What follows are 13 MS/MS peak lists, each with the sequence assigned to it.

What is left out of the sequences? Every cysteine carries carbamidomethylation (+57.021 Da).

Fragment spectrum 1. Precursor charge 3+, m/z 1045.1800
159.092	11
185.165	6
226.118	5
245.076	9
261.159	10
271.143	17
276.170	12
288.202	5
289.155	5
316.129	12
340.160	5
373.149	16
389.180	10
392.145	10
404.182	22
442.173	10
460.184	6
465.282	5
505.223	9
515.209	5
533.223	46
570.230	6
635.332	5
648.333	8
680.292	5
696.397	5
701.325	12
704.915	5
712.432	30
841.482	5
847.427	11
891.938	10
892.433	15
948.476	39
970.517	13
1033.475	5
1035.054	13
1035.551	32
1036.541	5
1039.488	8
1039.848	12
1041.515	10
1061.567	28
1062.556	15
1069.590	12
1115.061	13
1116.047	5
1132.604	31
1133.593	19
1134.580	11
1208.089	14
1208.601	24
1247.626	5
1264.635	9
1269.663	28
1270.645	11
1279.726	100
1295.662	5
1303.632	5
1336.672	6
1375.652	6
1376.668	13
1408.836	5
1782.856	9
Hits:
- QGFGSQLGEFWLGNDNIHALTAQGSSELR with an M+1 precursor, 90%
Mods: none
Formula: C137H206N40O45
Monoisotopic mass: 3131.5061 Da
Measured neutral mass: 3132.518 Da (M+1 peak)
Labelled peaks: [(159.092, "imm W"), (288.202, "y2"), (316.129, "b3-NH3"), (373.149, "b4-NH3"), (460.184, "b5-NH3"), (635.332, "y12++"), (648.333, "y6"), (701.325, "b7-NH3"), (847.427, "y8"), (891.938, "y17++"), (892.433, "y17++ 13C"), (948.476, "y9"), (1033.475, "b10-H2O"), (1041.515, "y19++"), (1061.567, "y10"), (1115.061, "y20++"), (1132.604, "y11"), (1208.089, "y22++"), (1208.601, "y22++ 13C"), (1264.635, "y23++"), (1269.663, "y12"), (1782.856, "y17")]

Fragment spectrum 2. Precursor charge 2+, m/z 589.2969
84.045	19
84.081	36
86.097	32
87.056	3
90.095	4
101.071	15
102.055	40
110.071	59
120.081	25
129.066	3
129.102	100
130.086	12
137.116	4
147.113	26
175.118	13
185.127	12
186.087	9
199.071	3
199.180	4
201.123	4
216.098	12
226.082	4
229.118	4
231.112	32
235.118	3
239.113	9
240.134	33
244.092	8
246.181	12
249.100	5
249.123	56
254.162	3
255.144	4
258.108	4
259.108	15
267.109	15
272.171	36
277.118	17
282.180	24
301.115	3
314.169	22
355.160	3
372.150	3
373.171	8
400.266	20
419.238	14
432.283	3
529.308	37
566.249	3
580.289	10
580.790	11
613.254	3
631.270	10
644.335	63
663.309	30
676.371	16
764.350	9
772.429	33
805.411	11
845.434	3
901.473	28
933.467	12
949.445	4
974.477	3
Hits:
- EFEKDEKPR, 99%
Mods: none
Formula: C51H80N14O18
Monoisotopic mass: 1176.5775 Da
Precursor error: +1.5 ppm
Measured neutral mass: 1176.579 Da
Labelled peaks: [(84.045, "imm E-H2O"), (84.081, "imm K-NH3"), (102.055, "a1"), (120.081, "imm F"), (175.118, "y1"), (249.123, "a2"), (254.162, "y2-H2O"), (255.144, "y2-NH3"), (259.108, "b2-H2O"), (272.171, "y2"), (277.118, "b2"), (355.160, "EKD-H2O internal"), (373.171, "EKD internal"), (400.266, "y3"), (529.308, "y4"), (580.289, "prec-H2O++"), (580.790, "prec-H2O++ 13C"), (631.270, "b5-H2O"), (644.335, "y5"), (772.429, "y6"), (901.473, "y7")]

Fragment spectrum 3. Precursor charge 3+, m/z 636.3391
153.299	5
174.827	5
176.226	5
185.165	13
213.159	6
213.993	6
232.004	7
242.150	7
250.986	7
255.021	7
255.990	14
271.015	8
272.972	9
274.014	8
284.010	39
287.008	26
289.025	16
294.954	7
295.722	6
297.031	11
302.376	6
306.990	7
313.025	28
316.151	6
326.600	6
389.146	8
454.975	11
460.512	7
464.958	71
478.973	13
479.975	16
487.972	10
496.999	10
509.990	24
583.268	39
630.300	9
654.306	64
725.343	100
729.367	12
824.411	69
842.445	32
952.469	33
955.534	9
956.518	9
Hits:
- VLQEMQLLQVAAMNYR, 99%
Mods: none
Formula: C83H139N23O24S2
Monoisotopic mass: 1905.9805 Da
Precursor error: +7.9 ppm
Measured neutral mass: 1905.995 Da
Labelled peaks: [(185.165, "a2"), (213.159, "b2"), (242.150, "LQ internal"), (583.268, "y4"), (654.306, "y5"), (725.343, "y6"), (729.367, "b6"), (824.411, "y7"), (842.445, "b7"), (952.469, "y8"), (955.534, "b8")]

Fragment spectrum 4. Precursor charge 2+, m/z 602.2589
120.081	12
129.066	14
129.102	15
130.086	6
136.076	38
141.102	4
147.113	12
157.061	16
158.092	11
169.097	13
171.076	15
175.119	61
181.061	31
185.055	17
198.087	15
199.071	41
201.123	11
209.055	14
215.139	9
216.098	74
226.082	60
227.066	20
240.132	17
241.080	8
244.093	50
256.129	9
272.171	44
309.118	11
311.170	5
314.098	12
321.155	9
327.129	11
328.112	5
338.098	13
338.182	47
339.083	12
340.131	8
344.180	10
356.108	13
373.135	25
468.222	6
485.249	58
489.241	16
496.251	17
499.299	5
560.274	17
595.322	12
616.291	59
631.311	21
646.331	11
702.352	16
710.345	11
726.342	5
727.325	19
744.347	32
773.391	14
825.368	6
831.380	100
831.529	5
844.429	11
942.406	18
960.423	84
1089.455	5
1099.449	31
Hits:
- NEESQMFYR, 99%
Mods: none
Formula: C51H74N14O18S
Monoisotopic mass: 1202.5026 Da
Precursor error: +0.5 ppm
Measured neutral mass: 1202.503 Da
Labelled peaks: [(120.081, "imm F"), (136.076, "imm Y"), (158.092, "y1-NH3"), (175.119, "y1"), (216.098, "a2"), (226.082, "b2-H2O"), (227.066, "b2-NH3"), (244.093, "b2"), (321.155, "y2-NH3"), (338.182, "y2"), (356.108, "b3-NH3"), (373.135, "b3"), (468.222, "y3-NH3"), (485.249, "y3"), (616.291, "y4"), (727.325, "y5-NH3"), (744.347, "y5"), (831.380, "y6"), (942.406, "y7-H2O"), (960.423, "y7")]

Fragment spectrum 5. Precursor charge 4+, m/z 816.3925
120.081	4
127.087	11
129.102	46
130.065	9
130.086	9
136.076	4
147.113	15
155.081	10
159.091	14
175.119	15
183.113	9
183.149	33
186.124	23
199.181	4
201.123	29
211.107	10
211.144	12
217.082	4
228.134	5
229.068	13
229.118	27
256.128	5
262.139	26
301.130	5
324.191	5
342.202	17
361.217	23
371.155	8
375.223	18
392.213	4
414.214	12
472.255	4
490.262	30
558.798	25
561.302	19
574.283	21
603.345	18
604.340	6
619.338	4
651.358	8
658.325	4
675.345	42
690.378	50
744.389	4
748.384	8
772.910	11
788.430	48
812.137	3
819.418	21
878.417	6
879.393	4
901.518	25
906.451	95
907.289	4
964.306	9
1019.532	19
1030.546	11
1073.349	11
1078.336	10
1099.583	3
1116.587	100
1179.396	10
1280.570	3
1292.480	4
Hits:
- CVVRVEECRGPTDCGWGKPISESLESVR, 90%
Mods: only the fixed ones
Formula: C135H220N42O46S3
Monoisotopic mass: 3261.5329 Da
Precursor error: +2.4 ppm
Measured neutral mass: 3261.541 Da
Labelled peaks: [(127.087, "GP-CO internal"), (155.081, "GP internal"), (159.091, "imm W"), (175.119, "y1"), (183.113, "IS-H2O internal"), (183.149, "PI-CO internal"), (186.124, "GK internal"), (201.123, "IS internal"), (211.107, "VE-H2O internal"), (211.144, "PI internal"), (217.082, "TD internal"), (229.118, "VE internal"), (256.128, "GPT internal"), (301.130, "GWG internal"), (361.217, "y3"), (371.155, "GPTD internal"), (472.255, "y4-H2O"), (490.262, "y4"), (558.798, "y10++"), (603.345, "y5"), (651.358, "y12++"), (690.378, "y6"), (744.389, "y13++"), (772.910, "y14++"), (812.137, "prec-NH3++++"), (819.418, "y7"), (906.451, "y8"), (1019.532, "y9"), (1116.587, "y10")]

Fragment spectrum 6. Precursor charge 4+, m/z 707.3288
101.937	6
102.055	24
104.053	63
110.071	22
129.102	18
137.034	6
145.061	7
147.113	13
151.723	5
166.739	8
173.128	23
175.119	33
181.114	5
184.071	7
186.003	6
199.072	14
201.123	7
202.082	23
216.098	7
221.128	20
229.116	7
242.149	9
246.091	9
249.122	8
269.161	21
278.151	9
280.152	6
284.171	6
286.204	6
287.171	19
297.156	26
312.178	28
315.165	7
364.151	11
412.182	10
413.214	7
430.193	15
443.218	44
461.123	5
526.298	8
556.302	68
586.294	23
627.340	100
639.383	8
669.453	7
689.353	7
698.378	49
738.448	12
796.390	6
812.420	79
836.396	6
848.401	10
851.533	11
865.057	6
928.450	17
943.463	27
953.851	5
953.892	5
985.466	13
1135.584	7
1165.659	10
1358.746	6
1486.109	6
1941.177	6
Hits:
- RGGSLDINDGHCGTGLGSEMNAALMHR, 90%
Mods: only the fixed ones
Formula: C112H184N40O40S3
Monoisotopic mass: 2825.2756 Da
Precursor error: +3.7 ppm
Measured neutral mass: 2825.286 Da
Labelled peaks: [(102.055, "imm E"), (104.053, "imm M"), (110.071, "imm H"), (145.061, "GS internal"), (173.128, "SL-CO internal"), (175.119, "y1"), (184.071, "GGS-H2O internal"), (201.123, "SL internal"), (202.082, "GGS internal"), (216.098, "GTG internal"), (229.116, "LD internal"), (246.091, "MN internal"), (312.178, "y2"), (315.165, "GGSL internal"), (443.218, "y3"), (556.302, "y4"), (586.294, "b6"), (627.340, "y5"), (698.378, "y6"), (796.390, "b8-NH3"), (812.420, "y7"), (928.450, "b9"), (943.463, "y8"), (985.466, "b10")]

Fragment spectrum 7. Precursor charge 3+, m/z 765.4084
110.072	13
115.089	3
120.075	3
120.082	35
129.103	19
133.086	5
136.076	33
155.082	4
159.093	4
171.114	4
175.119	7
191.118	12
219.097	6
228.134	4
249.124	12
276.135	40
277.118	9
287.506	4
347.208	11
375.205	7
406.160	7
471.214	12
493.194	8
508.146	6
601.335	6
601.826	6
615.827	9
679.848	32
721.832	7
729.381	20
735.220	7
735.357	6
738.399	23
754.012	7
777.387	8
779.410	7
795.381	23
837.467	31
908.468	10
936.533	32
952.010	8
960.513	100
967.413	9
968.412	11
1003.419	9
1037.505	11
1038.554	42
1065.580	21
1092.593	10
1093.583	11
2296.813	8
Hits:
- AFGVPVRTYTHEVVTLWYR, 99%
Mods: none
Formula: C109H160N28O27
Monoisotopic mass: 2293.2008 Da
Precursor error: +1.1 ppm
Measured neutral mass: 2293.203 Da
Labelled peaks: [(110.072, "imm H"), (120.082, "imm F"), (136.076, "imm Y"), (159.093, "imm W"), (175.119, "y1"), (191.118, "a2"), (276.135, "b3"), (347.208, "a4"), (375.205, "b4"), (601.826, "y9++"), (679.848, "b12++"), (729.381, "b13++"), (738.399, "y5"), (837.467, "y6"), (936.533, "y7"), (952.010, "y15-NH3++"), (960.513, "y15++"), (1038.554, "y17++"), (1065.580, "y8"), (1092.593, "b10")]

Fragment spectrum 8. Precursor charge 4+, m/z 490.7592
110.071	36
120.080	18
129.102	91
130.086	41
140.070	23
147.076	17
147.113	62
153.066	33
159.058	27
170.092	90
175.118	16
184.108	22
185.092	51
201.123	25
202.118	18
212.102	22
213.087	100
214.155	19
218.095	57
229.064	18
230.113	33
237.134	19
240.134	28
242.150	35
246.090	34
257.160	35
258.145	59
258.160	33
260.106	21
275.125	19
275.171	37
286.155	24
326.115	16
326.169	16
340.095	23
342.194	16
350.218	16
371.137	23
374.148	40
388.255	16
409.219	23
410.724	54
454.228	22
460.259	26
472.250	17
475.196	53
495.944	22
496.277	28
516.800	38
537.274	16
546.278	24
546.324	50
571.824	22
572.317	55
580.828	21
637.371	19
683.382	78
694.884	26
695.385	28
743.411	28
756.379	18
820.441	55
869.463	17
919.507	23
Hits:
- NMQTPDIQLVHHSAIQK, 99%
Mods: none
Formula: C84H138N26O26S
Monoisotopic mass: 1958.9996 Da
Precursor error: +4.1 ppm
Measured neutral mass: 1959.008 Da
Labelled peaks: [(110.071, "imm H"), (129.102, "y1-H2O"), (130.086, "y1-NH3"), (147.113, "y1"), (185.092, "PD-CO internal"), (202.118, "QT-CO internal"), (212.102, "QT-H2O internal"), (213.087, "PD internal"), (214.155, "IQ-CO internal"), (218.095, "a2"), (229.064, "b2-NH3"), (230.113, "QT internal"), (237.134, "VH internal"), (242.150, "IQ internal"), (246.090, "b2"), (257.160, "y2-H2O"), (258.145, "y2-NH3"), (260.106, "MQ internal"), (275.125, "HH internal"), (275.171, "y2"), (326.169, "PDI internal"), (342.194, "y6++"), (350.218, "LVH internal"), (374.148, "b3"), (388.255, "y3"), (409.219, "HSAI internal"), (410.724, "y7++"), (454.228, "PDIQ internal"), (460.259, "y8++"), (475.196, "b4"), (495.944, "y13+++"), (496.277, "y13+++ 13C"), (516.800, "y9++"), (546.324, "y5"), (571.824, "y10-H2O++"), (572.317, "y15+++"), (580.828, "y10++"), (637.371, "y11++"), (683.382, "y6"), (694.884, "y12++"), (695.385, "y12++ 13C"), (743.411, "y13++"), (820.441, "y7"), (919.507, "y8")]

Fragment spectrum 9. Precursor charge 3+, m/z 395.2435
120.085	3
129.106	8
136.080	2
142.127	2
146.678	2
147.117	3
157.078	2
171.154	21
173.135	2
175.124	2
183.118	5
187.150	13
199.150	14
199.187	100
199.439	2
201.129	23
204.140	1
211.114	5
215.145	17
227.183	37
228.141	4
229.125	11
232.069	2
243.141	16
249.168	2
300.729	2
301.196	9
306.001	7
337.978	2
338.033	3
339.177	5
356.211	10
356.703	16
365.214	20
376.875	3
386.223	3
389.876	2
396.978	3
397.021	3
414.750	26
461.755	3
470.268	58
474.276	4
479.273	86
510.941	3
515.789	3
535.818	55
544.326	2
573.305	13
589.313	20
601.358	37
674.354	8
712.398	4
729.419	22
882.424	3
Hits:
- LLEVRGSKPGK, 90%
Mods: none
Formula: C52H94N16O15
Monoisotopic mass: 1182.7085 Da
Precursor error: +0.2 ppm
Measured neutral mass: 1182.709 Da
Labelled peaks: [(215.145, "y4++"), (356.211, "y7-H2O++"), (356.703, "y7-NH3++"), (414.750, "y8++"), (470.268, "y9-H2O++"), (479.273, "y9++"), (535.818, "y10++"), (712.398, "y7-NH3")]

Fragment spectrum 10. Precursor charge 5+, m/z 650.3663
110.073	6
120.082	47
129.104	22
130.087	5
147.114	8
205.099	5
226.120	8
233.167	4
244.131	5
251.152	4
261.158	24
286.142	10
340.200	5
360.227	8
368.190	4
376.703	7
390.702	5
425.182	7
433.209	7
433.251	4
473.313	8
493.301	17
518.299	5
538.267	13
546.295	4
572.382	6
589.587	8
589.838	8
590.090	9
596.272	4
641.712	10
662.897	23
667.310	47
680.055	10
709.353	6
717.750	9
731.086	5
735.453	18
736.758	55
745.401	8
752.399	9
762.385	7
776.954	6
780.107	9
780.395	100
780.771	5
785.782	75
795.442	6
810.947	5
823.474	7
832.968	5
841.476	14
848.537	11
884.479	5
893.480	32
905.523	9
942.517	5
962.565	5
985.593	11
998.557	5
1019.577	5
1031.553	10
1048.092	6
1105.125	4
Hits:
- ASEHLELIFGLDLKEVEPNKHIYVLVNK, 99%
Mods: none
Formula: C150H239N37O43
Monoisotopic mass: 3246.7652 Da
Precursor error: +9.2 ppm
Measured neutral mass: 3246.795 Da
Labelled peaks: [(110.073, "imm H"), (120.082, "imm F"), (129.104, "y1-H2O"), (130.087, "y1-NH3"), (147.114, "y1"), (205.099, "FG internal"), (244.131, "y2-NH3"), (251.152, "HL internal"), (261.158, "y2"), (286.142, "GLD internal"), (340.200, "PNK internal"), (360.227, "y3"), (390.702, "b7++"), (425.182, "b4"), (433.209, "FGLD internal"), (473.313, "y4"), (493.301, "y8++"), (518.299, "y13+++"), (538.267, "b5"), (572.382, "y5"), (641.712, "y16+++"), (662.897, "y11++"), (667.310, "b6"), (680.055, "y17+++"), (717.750, "y18+++"), (735.453, "y6"), (736.758, "y19+++"), (752.399, "a7"), (762.385, "b7-H2O"), (776.954, "y13++"), (780.395, "b7"), (785.782, "y20+++"), (823.474, "y21+++"), (832.968, "y14-NH3++"), (841.476, "y14++"), (848.537, "y7"), (893.480, "b8"), (905.523, "y15++"), (985.593, "y8"), (1019.577, "y17++")]

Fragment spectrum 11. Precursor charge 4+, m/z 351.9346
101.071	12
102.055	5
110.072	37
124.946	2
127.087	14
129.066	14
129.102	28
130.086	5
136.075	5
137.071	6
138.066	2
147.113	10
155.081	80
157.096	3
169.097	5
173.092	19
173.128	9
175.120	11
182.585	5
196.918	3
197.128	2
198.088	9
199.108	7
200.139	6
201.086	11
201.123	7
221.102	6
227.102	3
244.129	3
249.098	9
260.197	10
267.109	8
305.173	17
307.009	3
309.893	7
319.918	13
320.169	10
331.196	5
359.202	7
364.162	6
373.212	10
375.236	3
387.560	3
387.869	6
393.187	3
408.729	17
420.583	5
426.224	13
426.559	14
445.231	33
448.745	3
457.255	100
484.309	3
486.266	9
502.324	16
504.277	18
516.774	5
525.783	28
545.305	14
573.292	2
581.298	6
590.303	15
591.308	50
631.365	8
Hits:
- AGPEHPAMVRPSR, 99%
Mods: none
Formula: C59H97N21O17S
Monoisotopic mass: 1403.7092 Da
Precursor error: +0.1 ppm
Measured neutral mass: 1403.709 Da
Labelled peaks: [(101.071, "a2"), (102.055, "imm E"), (110.072, "imm H"), (127.087, "GP-CO internal"), (129.066, "b2"), (155.081, "GP internal"), (169.097, "PA internal"), (175.120, "y1"), (199.108, "PE-CO internal"), (227.102, "PE internal"), (249.098, "EH-H2O internal"), (267.109, "EH internal"), (305.173, "y8+++"), (319.918, "y11++++"), (320.169, "y11++++ 13C"), (359.202, "y3"), (364.162, "PEH internal"), (373.212, "y6++"), (408.729, "y7++"), (426.224, "y11+++"), (426.559, "y11+++ 13C"), (445.231, "y12+++"), (448.745, "y8-NH3++"), (457.255, "y8++"), (516.774, "y9-H2O++"), (525.783, "y9++"), (581.298, "y10-H2O++"), (590.303, "y10++")]

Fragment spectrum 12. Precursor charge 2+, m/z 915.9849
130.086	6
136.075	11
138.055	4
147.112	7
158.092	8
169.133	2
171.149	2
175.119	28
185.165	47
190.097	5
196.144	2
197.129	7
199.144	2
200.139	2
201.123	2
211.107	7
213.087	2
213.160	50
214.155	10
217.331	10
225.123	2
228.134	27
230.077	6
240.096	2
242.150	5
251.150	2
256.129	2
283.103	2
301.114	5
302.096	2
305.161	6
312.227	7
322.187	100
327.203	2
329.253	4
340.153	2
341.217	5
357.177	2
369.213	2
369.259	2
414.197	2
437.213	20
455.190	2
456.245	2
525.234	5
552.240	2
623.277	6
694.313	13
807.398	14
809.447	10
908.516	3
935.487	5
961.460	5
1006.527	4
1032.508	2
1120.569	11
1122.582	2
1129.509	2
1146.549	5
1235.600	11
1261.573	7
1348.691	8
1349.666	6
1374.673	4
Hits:
- [Carbamyl]-LVVQIDNAKLAADDFR, 99%
Mods: carbamylation on the N-terminus
Formula: C80H131N23O26
Monoisotopic mass: 1829.9636 Da
Precursor error: -4.5 ppm
Measured neutral mass: 1829.955 Da
Labelled peaks: [(158.092, "y1-NH3"), (171.149, "VV-CO internal"), (175.119, "y1"), (199.144, "VV internal"), (200.139, "AK internal"), (214.155, "QI-CO internal"), (228.134, "VQ internal"), (230.077, "DN internal"), (242.150, "QI internal"), (301.114, "DNA internal"), (302.096, "ADD internal"), (305.161, "y2-NH3"), (322.187, "y2"), (327.203, "VVQ internal"), (341.217, "VQI internal"), (357.177, "QID internal"), (414.197, "IDNA internal"), (437.213, "y3"), (456.245, "VQID internal"), (552.240, "y4"), (623.277, "y5"), (694.313, "y6"), (807.398, "y7"), (935.487, "y8"), (1006.527, "y9"), (1120.569, "y10"), (1235.600, "y11"), (1348.691, "y12")]

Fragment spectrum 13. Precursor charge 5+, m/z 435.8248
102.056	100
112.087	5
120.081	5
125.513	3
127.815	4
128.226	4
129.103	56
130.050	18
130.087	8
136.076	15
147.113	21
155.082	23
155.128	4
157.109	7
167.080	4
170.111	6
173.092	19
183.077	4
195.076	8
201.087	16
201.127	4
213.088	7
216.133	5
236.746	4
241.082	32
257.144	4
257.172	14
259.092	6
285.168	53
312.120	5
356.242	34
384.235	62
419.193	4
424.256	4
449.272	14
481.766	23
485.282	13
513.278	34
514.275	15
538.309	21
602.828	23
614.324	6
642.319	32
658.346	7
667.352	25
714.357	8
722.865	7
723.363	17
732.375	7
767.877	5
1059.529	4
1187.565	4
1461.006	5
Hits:
- RQVEEAEEEIDRLESSKK, 99%
Mods: none
Formula: C89H151N27O36
Monoisotopic mass: 2174.0815 Da
Precursor error: +2.8 ppm
Measured neutral mass: 2174.088 Da
Labelled peaks: [(102.056, "imm E"), (112.087, "imm R-NH3"), (129.103, "y1-H2O"), (130.087, "y1-NH3"), (147.113, "y1"), (173.092, "EA-CO internal"), (183.077, "EA-H2O internal"), (201.087, "EA internal"), (216.133, "y4-H2O++"), (241.082, "EE-H2O internal"), (257.144, "b4++"), (257.172, "a2"), (259.092, "EE internal"), (285.168, "b2"), (356.242, "a3"), (384.235, "b3"), (424.256, "y7++"), (449.272, "y4"), (481.766, "y8++"), (485.282, "a4"), (513.278, "b4"), (538.309, "y9++"), (602.828, "y10++"), (614.324, "a5"), (642.319, "b5"), (658.346, "y11-H2O++"), (667.352, "y11++"), (722.865, "y12-H2O++"), (723.363, "y12-NH3++")]

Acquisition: The sample comes from Homo sapiens. The proteins were cleaved with trypsin. The method of fragmentation was HCD.